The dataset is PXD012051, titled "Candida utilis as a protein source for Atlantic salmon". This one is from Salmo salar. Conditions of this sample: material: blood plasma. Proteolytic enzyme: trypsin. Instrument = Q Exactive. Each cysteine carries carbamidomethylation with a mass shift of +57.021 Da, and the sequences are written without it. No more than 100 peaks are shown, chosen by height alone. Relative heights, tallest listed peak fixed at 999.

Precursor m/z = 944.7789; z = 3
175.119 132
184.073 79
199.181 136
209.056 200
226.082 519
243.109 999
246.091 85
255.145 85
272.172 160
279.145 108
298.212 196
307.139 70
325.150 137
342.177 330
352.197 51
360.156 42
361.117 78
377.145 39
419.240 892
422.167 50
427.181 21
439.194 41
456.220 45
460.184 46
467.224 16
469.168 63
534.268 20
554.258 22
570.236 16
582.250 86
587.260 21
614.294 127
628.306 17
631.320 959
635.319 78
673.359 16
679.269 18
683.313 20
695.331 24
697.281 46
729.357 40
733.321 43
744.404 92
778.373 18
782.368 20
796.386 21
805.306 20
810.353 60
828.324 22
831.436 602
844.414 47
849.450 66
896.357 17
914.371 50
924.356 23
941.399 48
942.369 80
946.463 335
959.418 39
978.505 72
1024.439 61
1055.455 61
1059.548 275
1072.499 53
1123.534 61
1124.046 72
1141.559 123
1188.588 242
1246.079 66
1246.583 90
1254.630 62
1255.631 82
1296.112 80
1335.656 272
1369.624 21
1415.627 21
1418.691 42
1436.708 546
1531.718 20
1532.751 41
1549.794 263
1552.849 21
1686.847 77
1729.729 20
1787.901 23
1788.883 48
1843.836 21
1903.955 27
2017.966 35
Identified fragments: 175.119 y1, 226.082 b2-17, 243.109 b2, 246.091 internal NM, 255.145 y2-17, 272.172 y2, 325.150 b3-17, 342.177 b3, 352.197 internal THL, 360.156 internal MDI, 361.117 internal NMD, 419.240 y3, 439.194 b4-17, 456.220 b4, 460.184 internal VNMD, 467.224 internal DTHL, 469.168 internal DDTH, 534.268 y4, 570.236 b5-17, 587.260 b5, 614.294 y5-17, 631.320 y5, 744.404 y6, 831.436 y7, 946.463 y8, 1059.548 y9, 1123.534 y19^2+, 1124.046 y19^2+ isotope, 1188.588 y10, 1246.079 y21^2+, 1246.583 y21^2+ isotope, 1335.656 y11, 1418.691 y12-18, 1436.708 y12, 1532.751 y13-17, 1549.794 y13, 1686.847 y14, 1787.901 y15, 2017.966 y17
Proposed sequence: NQVNMDIDDTHLTFEIDSIPDFPR
ID confidence: 99%
Other contenders: none found
Elemental formula: C123H186N32O43S
Backbone bonds with an ion: 20 of 23
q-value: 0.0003
Protein: Sex hormone-binding globulin (shbg, A0A1S3N6W1)